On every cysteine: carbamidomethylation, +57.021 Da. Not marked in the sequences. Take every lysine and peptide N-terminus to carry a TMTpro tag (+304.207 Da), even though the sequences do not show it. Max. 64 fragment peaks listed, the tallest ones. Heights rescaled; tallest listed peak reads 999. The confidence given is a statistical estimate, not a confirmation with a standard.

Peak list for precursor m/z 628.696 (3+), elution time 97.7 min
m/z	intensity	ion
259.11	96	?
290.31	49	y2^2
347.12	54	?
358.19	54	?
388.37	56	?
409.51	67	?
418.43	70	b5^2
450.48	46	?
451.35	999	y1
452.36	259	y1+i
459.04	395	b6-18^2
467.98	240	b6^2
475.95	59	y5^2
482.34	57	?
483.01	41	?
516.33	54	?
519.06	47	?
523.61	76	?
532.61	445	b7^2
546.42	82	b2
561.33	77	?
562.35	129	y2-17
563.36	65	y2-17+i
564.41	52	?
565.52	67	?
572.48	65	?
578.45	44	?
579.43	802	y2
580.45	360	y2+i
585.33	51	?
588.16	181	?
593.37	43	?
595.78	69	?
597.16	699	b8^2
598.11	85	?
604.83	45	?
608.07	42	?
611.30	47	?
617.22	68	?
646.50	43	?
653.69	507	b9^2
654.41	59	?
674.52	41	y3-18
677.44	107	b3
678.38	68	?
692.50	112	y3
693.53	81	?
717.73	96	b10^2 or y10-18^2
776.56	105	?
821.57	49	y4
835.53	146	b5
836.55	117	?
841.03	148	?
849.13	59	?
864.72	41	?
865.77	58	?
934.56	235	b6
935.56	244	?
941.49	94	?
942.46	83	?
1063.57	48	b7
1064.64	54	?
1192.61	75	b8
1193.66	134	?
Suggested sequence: QLMGTVEELQK (confident, 99%)
Formula: C70[13C]14H144N16[15N]4O25S; Monoisotopic mass: 1883.0683 Da; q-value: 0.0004; Species: Homo sapiens; Precursor neutral mass: 1883.066 Da

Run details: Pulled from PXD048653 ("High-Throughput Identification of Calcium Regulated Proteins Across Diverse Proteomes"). Sample species: Homo sapiens. Sample conditions: strain: HEK293T; material: cell lysate, soluble fraction after heating; treatment: thermal gradient 42-62 °C (PISA); fraction: 3. The digesting enzyme was trypsin. Setup: Orbitrap Eclipse, CID. Expect fragment mass errors of up to 0.5 m/z.